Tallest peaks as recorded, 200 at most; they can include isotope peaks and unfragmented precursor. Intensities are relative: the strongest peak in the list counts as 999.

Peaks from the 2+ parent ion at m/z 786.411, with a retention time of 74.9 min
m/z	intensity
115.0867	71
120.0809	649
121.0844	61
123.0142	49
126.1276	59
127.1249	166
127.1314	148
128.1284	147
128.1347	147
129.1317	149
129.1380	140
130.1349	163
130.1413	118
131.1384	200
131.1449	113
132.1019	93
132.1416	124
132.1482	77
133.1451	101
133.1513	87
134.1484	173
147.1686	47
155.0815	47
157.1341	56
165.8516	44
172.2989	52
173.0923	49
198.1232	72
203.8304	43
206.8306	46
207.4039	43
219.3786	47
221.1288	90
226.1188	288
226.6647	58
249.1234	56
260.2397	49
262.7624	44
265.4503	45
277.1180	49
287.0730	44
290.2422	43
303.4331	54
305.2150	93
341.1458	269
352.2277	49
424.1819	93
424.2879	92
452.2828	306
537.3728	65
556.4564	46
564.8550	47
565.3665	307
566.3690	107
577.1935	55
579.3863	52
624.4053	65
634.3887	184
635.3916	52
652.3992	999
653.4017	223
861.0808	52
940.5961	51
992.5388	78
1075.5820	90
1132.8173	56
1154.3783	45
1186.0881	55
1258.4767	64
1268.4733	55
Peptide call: [TMTpro]-FLSPQDTFEAL
Probability correct: 0.40
Measured neutral mass: 1570.807 Da
Explained peaks: 652.3992 -> b3+, 120.0809 -> Imm-F, 565.3665 -> b2+, 452.2828 -> b1+, 226.1188 -> PQ internal, 341.1458 -> PQD internal, 653.4017 -> b3+ 13C, 131.1384 -> reporter ion, 634.3887 -> b3-H2O+, 134.1484 -> reporter ion, 127.1249 -> reporter ion, 130.1349 -> reporter ion, 129.1317 -> reporter ion, 127.1314 -> reporter ion, 128.1347 -> reporter ion, 128.1284 -> reporter ion, 129.1380 -> reporter ion, 132.1416 -> reporter ion, 130.1413 -> reporter ion, 131.1449 -> reporter ion, 566.3690 -> b2+ 13C, 133.1451 -> reporter ion, 305.2150 -> intact tag, 424.2879 -> a1+, 1075.5820 -> b7-H2O+, 221.1288 -> TF-CO internal, 133.1513 -> reporter ion, 992.5388 -> b6+, 132.1482 -> reporter ion, 198.1232 -> PQ-CO internal, 537.3728 -> a2+, 624.4053 -> a3+, 121.0844 -> Imm-F 13C, 126.1276 -> reporter ion, 249.1234 -> TF internal, 635.3916 -> b3-H2O+ 13C, 277.1180 -> FE internal

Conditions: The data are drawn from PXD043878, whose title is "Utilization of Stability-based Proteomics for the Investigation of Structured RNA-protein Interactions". Sample: Homo sapiens. Recorded for this sample: strain: LNCaP; material: nuclear lysate. For digestion, trypsin was used. MS/MS on Orbitrap Exploris 480, fragmentation by HCD.